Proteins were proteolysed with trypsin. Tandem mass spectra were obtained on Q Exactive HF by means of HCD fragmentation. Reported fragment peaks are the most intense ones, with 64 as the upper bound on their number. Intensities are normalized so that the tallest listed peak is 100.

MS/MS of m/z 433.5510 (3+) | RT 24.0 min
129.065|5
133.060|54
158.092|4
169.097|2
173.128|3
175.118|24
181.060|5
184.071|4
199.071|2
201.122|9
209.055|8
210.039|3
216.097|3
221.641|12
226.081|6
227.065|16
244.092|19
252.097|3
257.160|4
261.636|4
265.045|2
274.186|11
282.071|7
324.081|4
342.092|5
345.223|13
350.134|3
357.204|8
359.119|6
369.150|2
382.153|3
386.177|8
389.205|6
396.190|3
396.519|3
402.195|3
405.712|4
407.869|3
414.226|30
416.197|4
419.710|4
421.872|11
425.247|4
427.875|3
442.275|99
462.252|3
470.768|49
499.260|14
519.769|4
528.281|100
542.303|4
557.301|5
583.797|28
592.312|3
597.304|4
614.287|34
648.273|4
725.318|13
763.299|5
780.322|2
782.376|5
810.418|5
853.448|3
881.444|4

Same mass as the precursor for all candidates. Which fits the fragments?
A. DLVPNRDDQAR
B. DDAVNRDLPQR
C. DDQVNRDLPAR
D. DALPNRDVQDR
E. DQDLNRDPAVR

The answer is E.

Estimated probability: 99%
Fragment annotation: 528.28: y9(2+) | 442.28: y4 | 470.77: y8(2+) | 414.23: y7(2+) | 583.80: y10-NH3(2+) | 175.12: y1 | 244.09: b2 | 227.07: b2-NH3 | 499.26: internal DLNR | 345.22: y3 | 725.32: b6-NH3 | 221.64: y4(2+) | 274.19: y2 | 357.20: y6(2+) | 386.18: internal NRD | 226.08: b2-H2O | 359.12: b3 | 810.42: y7-NH3 | 342.09: b3-NH3 | 557.30: y5 | 425.25: y4-NH3 | 405.71: y7-NH3(2+) | 158.09: y1-NH3 | 519.77: y9-NH3(2+) | 257.16: y2-NH3 | 462.25: y8-NH3(2+) | 216.10: a2 | 592.31: y10(2+) | 427.88: p-NH3(3+) | 169.10: internal PA